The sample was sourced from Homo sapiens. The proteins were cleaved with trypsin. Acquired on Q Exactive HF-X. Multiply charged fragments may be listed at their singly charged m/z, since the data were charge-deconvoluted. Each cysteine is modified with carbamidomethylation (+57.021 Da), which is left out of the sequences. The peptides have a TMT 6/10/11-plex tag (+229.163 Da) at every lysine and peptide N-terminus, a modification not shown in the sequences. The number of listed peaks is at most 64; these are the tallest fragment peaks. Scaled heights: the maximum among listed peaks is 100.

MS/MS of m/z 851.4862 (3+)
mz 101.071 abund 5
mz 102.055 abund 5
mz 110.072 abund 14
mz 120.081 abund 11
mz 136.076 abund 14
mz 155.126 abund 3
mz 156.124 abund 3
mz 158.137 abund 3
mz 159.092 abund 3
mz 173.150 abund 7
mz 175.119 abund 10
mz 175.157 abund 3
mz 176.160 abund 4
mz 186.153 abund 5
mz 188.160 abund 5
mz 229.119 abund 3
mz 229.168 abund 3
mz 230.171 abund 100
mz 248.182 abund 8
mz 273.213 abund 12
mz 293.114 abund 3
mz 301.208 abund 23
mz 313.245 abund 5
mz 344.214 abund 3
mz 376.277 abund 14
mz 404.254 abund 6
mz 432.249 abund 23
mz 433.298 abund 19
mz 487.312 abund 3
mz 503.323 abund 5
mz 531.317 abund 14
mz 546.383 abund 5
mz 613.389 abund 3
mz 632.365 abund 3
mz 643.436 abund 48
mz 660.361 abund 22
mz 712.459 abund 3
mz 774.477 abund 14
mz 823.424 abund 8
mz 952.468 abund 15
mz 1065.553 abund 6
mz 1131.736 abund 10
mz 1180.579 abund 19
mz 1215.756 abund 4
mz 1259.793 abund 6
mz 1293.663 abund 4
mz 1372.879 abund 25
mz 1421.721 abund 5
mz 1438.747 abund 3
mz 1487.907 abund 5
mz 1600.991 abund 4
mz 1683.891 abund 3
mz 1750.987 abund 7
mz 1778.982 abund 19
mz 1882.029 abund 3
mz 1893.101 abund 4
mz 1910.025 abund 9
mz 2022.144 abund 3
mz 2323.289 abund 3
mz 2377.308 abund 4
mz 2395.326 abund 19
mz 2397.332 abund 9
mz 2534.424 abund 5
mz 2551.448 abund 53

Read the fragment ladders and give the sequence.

Taking the precursor at m/z 851.4862 with its charge of 3+, we get a neutral mass of 2551.437 Da.

We read the y series from the C-terminus, starting from water plus a proton (19.018):
y1 376.277: +357.259 = K(+229.16)
y2 433.298: +57.021 = G
y3 546.383: +113.085 = L/I
y4 643.436: +97.053 = P
y5 774.477: +131.041 = M
y6 1131.736: +357.259 = K(+229.16)
y7 1259.793: +128.057 = Q
y8 1372.879: +113.086 = L/I
y9 1487.907: +115.028 = D
y10 1600.991: +113.084 = L/I
y12 1893.101: +292.110 = a gap that may be E + Y (this step gives no order)
y13 2022.144: +129.043 = E
How far from the last y ion to MH+? 530.30 = a gap of unknown composition

From a start of one proton (1.007), the b ions read from the N-terminal end:
b1 301.208: +300.201 = A with the terminal +229.16
b2 432.249: +131.041 = M
b3 531.317: +99.068 = V
b4 660.361: +129.044 = E
b5 823.424: +163.063 = Y
b6 952.468: +129.044 = E
b7 1065.553: +113.085 = L/I
b8 1180.579: +115.026 = D
b9 1293.663: +113.084 = L/I
b10 1421.721: +128.058 = Q
b11 1778.982: +357.261 = K(+229.16)
b12 1910.025: +131.043 = M

Peptide match AMVEYEIDLQKMPLGK; calc. mass 2551.436 Da. These steps cannot tell L from I.

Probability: 0.99
Marked peaks: 376.277 = y1, 433.298 = y2, 546.383 = y3, 643.436 = y4, 774.477 = y5, 1131.736 = y6, 1259.793 = y7, 1372.879 = y8, 1487.907 = y9, 1600.991 = y10, 1893.101 = y12, 2022.144 = y13, 301.208 = b1, 432.249 = b2, 531.317 = b3, 660.361 = b4, 823.424 = b5, 952.468 = b6, 1065.553 = b7, 1180.579 = b8, 1293.663 = b9, 1421.721 = b10, 1778.982 = b11, 1910.025 = b12, 273.213 = a1, 404.254 = a2, 503.323 = a3, 632.365 = a4, 1750.987 = a11, 1882.029 = a12, 229.119 = int VE, 293.114 = int EY, 101.071 = immonium Q, 102.055 = immonium E, 136.076 = immonium Y, 230.171 = tag ion